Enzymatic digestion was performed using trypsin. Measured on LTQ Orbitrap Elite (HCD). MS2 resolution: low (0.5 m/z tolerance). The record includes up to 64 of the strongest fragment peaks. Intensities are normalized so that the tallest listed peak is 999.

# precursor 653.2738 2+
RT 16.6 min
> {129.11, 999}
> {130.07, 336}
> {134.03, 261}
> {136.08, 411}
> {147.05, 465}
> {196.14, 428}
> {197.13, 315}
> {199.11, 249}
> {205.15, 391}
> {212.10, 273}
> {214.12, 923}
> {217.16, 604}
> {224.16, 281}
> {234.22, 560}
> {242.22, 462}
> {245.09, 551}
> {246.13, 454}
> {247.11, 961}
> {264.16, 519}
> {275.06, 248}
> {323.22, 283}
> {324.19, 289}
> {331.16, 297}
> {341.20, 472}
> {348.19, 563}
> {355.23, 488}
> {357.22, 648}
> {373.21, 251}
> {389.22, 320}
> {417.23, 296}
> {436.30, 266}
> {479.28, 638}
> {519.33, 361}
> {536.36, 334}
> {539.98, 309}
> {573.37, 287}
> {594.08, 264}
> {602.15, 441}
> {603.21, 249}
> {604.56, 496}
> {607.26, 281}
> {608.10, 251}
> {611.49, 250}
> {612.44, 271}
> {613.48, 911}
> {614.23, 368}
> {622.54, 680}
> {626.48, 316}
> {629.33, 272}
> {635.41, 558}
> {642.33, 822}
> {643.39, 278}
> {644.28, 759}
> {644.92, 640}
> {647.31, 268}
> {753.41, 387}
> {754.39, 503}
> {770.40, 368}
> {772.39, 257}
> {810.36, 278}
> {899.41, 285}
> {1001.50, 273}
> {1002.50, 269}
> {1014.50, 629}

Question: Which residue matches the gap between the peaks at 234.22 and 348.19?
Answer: Delta = 113.97; match: asparagine (N) (residue mass 114.04).

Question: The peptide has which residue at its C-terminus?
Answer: Lysine, K.

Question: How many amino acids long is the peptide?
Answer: 10 residues.

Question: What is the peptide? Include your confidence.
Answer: QYDEQYMNSK
Match probability: 99%
Competing matches: -

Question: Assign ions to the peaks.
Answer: 129.11 (y1-H2O) | 136.08 (imm. Y) | 147.05 (y1) | 234.22 (y2) | 264.16 (a2) | 275.06 (b2-NH3) | 331.16 (y3-NH3) | 348.19 (y3) | 389.22 (b3-H2O) | 479.28 (y4) | 536.36 (b4) | 642.33 (y5) | 643.39 (y5 isotope) | 644.28 (precursor-H2O++) | 647.31 (b5-NH3) | 770.40 (y6) | 810.36 (b6-NH3) | 899.41 (y7) | 1014.50 (y8)

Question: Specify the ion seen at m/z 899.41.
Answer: m/z 899.41 is due to y7, that is, the last 7 residues (EQYMNSK), charge 1+.

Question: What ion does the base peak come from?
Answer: It is y1-H2O at m/z 129.11: the last residue (K), charge 1+ after loss of water.

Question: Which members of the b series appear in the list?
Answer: b4.

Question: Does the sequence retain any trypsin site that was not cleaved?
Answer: No, none.